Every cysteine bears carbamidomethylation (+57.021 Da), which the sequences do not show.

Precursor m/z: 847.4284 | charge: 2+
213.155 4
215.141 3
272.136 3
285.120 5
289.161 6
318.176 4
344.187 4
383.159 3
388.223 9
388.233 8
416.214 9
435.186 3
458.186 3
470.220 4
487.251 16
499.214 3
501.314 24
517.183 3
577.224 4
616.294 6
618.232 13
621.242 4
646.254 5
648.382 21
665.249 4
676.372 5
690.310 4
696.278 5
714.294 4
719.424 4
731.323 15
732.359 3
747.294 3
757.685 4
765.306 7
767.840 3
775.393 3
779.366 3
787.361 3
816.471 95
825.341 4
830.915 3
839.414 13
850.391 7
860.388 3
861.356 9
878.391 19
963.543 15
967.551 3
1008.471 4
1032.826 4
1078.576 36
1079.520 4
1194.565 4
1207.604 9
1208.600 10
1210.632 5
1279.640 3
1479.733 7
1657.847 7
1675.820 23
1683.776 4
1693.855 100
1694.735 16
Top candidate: ITSNAEDFPAFIVNR - 0.99
Modifications: none
Monoisotopic mass: 1692.8471 Da
Bonds covered: 11 of 14
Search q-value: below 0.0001
Organism: Caulobacter vibrioides
Neutral mass: 1692.842 Da
Fragment ions:
1693.855,prec
816.471,y7
1078.576,y9
501.314,y4
648.382,y5
878.391,b8
487.251,b5
731.323,b7
963.543,y8
1208.600,y10 iso1
416.214,b4
388.223,a4
1207.604,y10
861.356,b8-NH3
388.233,y3
850.391,a8
1479.733,y13
616.294,b6
289.161,y2
719.424,y6
714.294,b7-NH3
470.220,b5-NH3
860.388,b8-H2O
272.136,y2-NH3
215.141,b2

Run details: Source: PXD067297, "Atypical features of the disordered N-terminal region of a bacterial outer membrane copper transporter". This sample is of Caulobacter vibrioides NA1000 origin. Sample details: strain: NA1000; medium: PYE. The digesting enzyme was trypsin. Mass spectrometer: timsTOF Pro.